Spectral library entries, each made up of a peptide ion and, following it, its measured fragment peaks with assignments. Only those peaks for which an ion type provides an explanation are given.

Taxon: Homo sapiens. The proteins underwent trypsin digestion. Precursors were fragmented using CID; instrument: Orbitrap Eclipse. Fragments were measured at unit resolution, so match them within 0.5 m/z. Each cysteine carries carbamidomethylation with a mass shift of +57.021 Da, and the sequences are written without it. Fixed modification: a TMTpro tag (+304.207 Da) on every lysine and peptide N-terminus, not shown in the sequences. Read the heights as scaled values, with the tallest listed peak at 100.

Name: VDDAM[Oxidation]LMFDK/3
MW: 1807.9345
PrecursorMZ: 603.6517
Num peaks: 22
357.17 3 y3^2+
422.82 5 y4^2+
426.76 10 b5^2+
451.35 19 y1
452.36 3 y1 isotope
479.39 4 y5^2+
483.34 78 b6^2+
548.83 100 b7^2+
552.95 3 y6^2+
566.34 39 y2
567.49 12 y2 isotope
622.37 24 b8^2+
695.39 4 y3-H2O
713.40 47 y3
714.41 12 y3 isotope
844.44 6 y4
845.43 2 y4 isotope
852.36 13 b5
853.42 3 b5 isotope
965.44 13 b6
966.45 4 b6 isotope
1096.47 3 b7
Reliability: 0.99